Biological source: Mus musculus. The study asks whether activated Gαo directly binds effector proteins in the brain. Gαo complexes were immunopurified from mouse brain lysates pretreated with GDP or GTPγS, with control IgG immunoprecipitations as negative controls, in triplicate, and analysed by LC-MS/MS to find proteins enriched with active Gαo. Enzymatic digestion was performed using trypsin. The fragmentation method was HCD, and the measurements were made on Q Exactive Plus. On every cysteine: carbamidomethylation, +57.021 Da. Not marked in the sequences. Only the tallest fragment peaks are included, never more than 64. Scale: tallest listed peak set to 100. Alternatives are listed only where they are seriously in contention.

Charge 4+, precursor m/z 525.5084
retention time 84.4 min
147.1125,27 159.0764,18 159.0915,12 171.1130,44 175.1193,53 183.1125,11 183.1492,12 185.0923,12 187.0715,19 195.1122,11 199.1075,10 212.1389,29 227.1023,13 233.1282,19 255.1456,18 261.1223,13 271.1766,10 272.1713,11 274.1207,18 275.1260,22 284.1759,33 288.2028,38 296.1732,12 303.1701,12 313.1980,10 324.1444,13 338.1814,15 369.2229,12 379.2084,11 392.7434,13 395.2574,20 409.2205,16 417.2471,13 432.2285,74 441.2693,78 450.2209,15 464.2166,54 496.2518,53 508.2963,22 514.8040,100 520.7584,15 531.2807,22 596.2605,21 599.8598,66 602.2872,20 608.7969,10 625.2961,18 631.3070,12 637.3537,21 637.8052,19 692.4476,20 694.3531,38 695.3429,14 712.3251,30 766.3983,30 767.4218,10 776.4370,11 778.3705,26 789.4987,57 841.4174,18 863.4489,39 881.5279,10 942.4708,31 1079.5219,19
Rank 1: [+42.0106]-RHEMPPHIYAISESAYR (confidence 50%)
Measured neutral mass: 2098.004 Da
Peak labels:
b7²⁺ 464.2166
y4 496.2518
y1 175.1193
b11²⁺ 694.3531
y6 712.3251
b4 596.2605
b9²⁺ 602.2872
b10²⁺ 637.8052
y5 625.2961
y3 409.2205
b8²⁺ 520.7584
y2 338.1814
y12-NH3²⁺ 695.3429